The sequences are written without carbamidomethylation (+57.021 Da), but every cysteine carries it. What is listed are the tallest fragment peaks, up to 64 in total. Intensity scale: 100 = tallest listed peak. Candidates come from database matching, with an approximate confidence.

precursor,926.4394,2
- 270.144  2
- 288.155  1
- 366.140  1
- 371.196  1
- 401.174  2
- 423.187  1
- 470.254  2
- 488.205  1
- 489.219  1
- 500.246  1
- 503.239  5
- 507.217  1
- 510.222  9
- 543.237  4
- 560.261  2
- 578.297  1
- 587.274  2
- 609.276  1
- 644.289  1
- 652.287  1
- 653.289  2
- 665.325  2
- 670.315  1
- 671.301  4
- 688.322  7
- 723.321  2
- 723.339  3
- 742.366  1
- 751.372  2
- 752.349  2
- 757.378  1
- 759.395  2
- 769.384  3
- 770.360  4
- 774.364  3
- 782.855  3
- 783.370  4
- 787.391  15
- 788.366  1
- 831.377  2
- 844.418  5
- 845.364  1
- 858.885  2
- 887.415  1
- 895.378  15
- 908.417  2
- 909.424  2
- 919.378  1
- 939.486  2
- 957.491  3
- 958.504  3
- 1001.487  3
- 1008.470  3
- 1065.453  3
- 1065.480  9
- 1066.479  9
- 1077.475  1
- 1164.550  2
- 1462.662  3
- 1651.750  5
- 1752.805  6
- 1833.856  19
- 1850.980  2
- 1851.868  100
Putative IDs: {"VTSTNGQVGIGDNVSM[+15.9949]EK": "99%"}
Chemical formula: C74H126N22O31S | Theoretical neutral mass: 1850.8680 Da | Precursor mass error: -2.0 ppm | Share of listed intensity explained: 76% | Cleavages seen: 12 of 17 | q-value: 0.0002 | From protein: Outer membrane autotransporter barrel domain protein (Amuc_0687, B2UPY9) | Location: 149-166 | Measured neutral mass: 1850.864 Da | Cleavage: one end was not made by the enzyme
Labelled peaks:
- 270.144  2 <b3-H2O>
- 288.155  1 <b3>
- 366.140  1 <none>
- 371.196  1 <b4-H2O>
- 401.174  2 <int TNGQ>
- 423.187  1 <y3>
- 470.254  2 <none>
- 488.205  1 <none>
- 489.219  1 <none>
- 500.246  1 <none>
- 503.239  5 <b5>
- 507.217  1 <none>
- 510.222  9 <y4>
- 543.237  4 <b6-NH3>
- 560.261  2 <b6>
- 578.297  1 <none>
- 587.274  2 <none>
- 609.276  1 <none>
- 644.289  1 <none>
- 652.287  1 <none>
- 653.289  2 <none>
- 665.325  2 <none>
- 670.315  1 <b7-H2O>
- 671.301  4 <b7-NH3>
- 688.322  7 <b7>
- 723.321  2 <none>
- 723.339  3 <y6>
- 742.366  1 <none>
- 751.372  2 <none>
- 752.349  2 <none>
- 757.378  1 <none>
- 759.395  2 <a8>
- 769.384  3 <b8-H2O>
- 770.360  4 <b8-NH3>
- 774.364  3 <y15-NH3 2+>
- 782.855  3 <y15 2+>
- 783.370  4 <none>
- 787.391  15 <b8>
- 788.366  1 <none>
- 831.377  2 <y8-CH4SO>
- 844.418  5 <b9>
- 845.364  1 <none>
- 858.885  2 <none>
- 887.415  1 <none>
- 895.378  15 <y8>
- 908.417  2 <none>
- 909.424  2 <none>
- 919.378  1 <none>
- 939.486  2 <b10-H2O>
- 957.491  3 <b10>
- 958.504  3 <none>
- 1001.487  3 <y10-CH4SO>
- 1008.470  3 <y9>
- 1065.453  3 <none>
- 1065.480  9 <y10>
- 1066.479  9 <y10 isotope>
- 1077.475  1 <none>
- 1164.550  2 <y11>
- 1462.662  3 <none>
- 1651.750  5 <y16>
- 1752.805  6 <y17>
- 1833.856  19 <none>
- 1850.980  2 <none>
- 1851.868  100 <prec>

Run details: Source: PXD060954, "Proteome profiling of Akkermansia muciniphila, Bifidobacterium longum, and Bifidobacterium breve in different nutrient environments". This one is from Akkermansia muciniphila ATCC BAA-835. Experimental condition: strain: ATCC BAA-835; treatment: monoculture; medium: BHI base medium; material: cell pellet; time: 24 h. Proteolytic enzyme: trypsin. The measurements were made on timsTOF Pro.